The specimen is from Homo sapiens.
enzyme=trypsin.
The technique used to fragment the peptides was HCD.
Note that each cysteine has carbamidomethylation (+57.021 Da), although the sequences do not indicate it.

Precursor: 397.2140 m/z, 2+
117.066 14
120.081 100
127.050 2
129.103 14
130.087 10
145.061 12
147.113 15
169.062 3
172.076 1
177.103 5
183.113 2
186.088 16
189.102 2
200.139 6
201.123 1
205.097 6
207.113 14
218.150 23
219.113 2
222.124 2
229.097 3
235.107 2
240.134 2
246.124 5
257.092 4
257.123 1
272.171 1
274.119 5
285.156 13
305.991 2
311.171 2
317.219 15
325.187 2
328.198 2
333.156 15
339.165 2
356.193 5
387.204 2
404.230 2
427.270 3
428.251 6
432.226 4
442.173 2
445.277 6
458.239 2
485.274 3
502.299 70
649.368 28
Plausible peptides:
- GSFGQVAK (prob. 99%)
PTMs: none; Elemental formula: C35H56N10O11; Monoisotopic mass: 792.4130 Da; Precursor mass error: +0.6 ppm; Matched intensity: 90%; Protein's organism: Homo sapiens; Observed mass: 792.413 Da; Order not fixed by the main ion series: G1-S2
Peak labels:
117.066 → a2
120.081 → imm(F)
127.050 → b2-H2O
129.103 → y1-H2O
130.087 → y1-NH3
145.061 → b2
147.113 → y1
177.103 → int(FG-CO)
186.088 → int(GQ)
200.139 → y2-H2O
201.123 → y2-NH3
205.097 → int(FG)
207.113 → int(SF-CO)
218.150 → y2
235.107 → int(SF)
274.119 → b3-H2O
285.156 → int(GQV)
317.219 → y3
325.187 → y6²⁺
333.156 → int(FGQ)
356.193 → int(GQVA)
427.270 → y4-H2O
428.251 → y4-NH3
432.226 → int(FGQV)
445.277 → y4
485.274 → y5-NH3
502.299 → y5
649.368 → y6